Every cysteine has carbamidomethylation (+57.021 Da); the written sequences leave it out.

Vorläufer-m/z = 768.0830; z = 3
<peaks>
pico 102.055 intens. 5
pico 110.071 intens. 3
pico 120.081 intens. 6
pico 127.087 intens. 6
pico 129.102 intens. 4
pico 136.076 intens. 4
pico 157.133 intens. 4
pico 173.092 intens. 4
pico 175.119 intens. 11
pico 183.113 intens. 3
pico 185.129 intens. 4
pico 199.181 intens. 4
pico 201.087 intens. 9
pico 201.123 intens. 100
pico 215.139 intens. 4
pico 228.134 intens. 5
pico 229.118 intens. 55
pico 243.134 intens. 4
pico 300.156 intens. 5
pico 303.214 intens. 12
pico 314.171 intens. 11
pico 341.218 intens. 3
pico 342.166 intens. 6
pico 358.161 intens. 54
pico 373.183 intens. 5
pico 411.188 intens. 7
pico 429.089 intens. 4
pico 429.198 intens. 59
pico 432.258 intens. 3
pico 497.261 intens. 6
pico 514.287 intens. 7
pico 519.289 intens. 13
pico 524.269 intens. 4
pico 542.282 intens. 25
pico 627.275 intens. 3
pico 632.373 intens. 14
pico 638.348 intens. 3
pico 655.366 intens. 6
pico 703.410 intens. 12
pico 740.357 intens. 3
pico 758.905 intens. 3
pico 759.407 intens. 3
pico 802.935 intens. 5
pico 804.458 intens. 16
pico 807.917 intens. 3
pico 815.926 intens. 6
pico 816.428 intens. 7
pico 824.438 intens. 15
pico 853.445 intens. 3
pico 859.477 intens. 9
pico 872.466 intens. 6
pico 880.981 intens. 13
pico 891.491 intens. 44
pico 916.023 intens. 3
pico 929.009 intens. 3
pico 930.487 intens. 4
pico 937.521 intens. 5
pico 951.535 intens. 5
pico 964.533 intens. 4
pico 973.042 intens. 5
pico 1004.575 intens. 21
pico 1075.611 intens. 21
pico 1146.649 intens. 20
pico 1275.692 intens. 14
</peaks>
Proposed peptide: DLEALLNSK(carb)EAALSTALSEKR (very high, 99%)
Mods: carbamylation on K9; Elemental formula: C97H168N28O36; Mass error: +4.2 ppm; Explained intensity: 88%; Backbone bonds with an ion: 17 of 20; Protein: Prelamin-A/C (LMNA, P02545); Protein positions: 136-156; Species: Homo sapiens
Fragment annotation:
201.123: a2
429.198: b4
229.118: b2
358.161: b3
891.491: y8
542.282: b5
1004.575: y9
1075.611: y10
1146.649: y11
804.458: y7
824.438: y15 2+
1275.692: y12
632.373: y5
880.981: y16 2+
519.289: y4
303.214: y2
703.410: y6
314.171: int LEA
175.119: y1
201.087: int EA
514.287: a5
816.428: y15-NH3 2+ isotope
411.188: b4-H2O
872.466: y16-NH3 2+
815.926: y15-NH3 2+
655.366: b6
102.055: imm(E)
228.134: int LN
373.183: int NSK(carb)
973.042: y18 2+
937.521: y17 2+
157.133: int AL-CO
185.129: int AL
173.092: int TA
215.139: int LE-CO
524.269: b5-H2O
243.134: int LE
964.533: y18-NH3 2+
638.348: y12 2+
759.407: y14-NH3 2+ isotope
341.218: int LLN
929.009: y17-NH3 2+
758.905: y14-NH3 2+
432.258: y3

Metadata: The sample material stems from Homo sapiens. Proteolysis was carried out with trypsin. Method used for fragmentation: HCD.